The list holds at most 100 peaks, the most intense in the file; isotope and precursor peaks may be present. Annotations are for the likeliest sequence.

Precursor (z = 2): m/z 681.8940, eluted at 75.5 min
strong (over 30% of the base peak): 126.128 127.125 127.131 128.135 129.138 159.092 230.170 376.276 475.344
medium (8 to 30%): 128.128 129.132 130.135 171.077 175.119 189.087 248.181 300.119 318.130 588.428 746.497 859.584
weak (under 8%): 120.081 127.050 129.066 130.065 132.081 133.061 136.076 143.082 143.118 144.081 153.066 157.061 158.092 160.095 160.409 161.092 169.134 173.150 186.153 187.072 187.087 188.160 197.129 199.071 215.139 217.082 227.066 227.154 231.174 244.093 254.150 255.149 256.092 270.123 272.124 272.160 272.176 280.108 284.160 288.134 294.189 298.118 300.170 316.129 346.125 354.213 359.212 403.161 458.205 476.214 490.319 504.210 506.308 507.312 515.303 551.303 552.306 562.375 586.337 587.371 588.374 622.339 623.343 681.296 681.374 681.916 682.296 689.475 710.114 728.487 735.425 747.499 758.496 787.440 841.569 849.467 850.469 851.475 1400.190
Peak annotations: reporter = 127.13 | y1 = 376.28 | whole tag = 230.17 | reporter = 127.13 | reporter = 128.14 | reporter = 126.13 | immonium W = 159.09 | y2 = 475.34 | reporter = 129.14 | reporter = 129.13 | reporter = 130.14 | y5 = 746.50 | b2-H2O = 171.08 | reporter = 128.13 | b3-H2O = 300.12 | y3 = 588.43 | b3 = 318.13 | b2 = 189.09 | y6 = 859.58 | IGT-H2O internal = 254.15 | y4 = 689.48 | a2 = 161.09 | y5-H2O = 728.49 | EW-H2O internal = 298.12 | SE-H2O internal = 199.07 | WI-CO internal = 272.18 | EW internal = 316.13 | SEW internal = 403.16 | whole tag M+1 = 231.17 | EW-CO internal = 288.13 | IGT internal = 272.16 | y6-H2O = 841.57 | SE internal = 217.08 | TL-H2O internal = 197.13 | a4 = 476.21 | b4 = 504.21 | WI internal = 300.17 | immonium W M+1 = 160.10 | TL internal = 215.14 | y5 M+1 = 747.50
Assignment: TSEWIGTLVK(tmt) [99%]
Calculated mass: 1361.7758 Da; Bond coverage: 8 of 9; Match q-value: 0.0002; Protein: NADPH-dependent 3-keto-steroid reductase Hsd3b5 (Hsd3b5, Q61694); Species: Mus musculus; Observed mass: 1361.773 Da; Order not fixed by the main ion series: T1-S2

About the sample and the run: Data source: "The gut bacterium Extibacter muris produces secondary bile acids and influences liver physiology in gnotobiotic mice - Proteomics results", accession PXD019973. The biological source of the sample is Mus musculus. Sample conditions: material: liver. The enzyme used for digestion was trypsin. Data were collected on Q Exactive HF.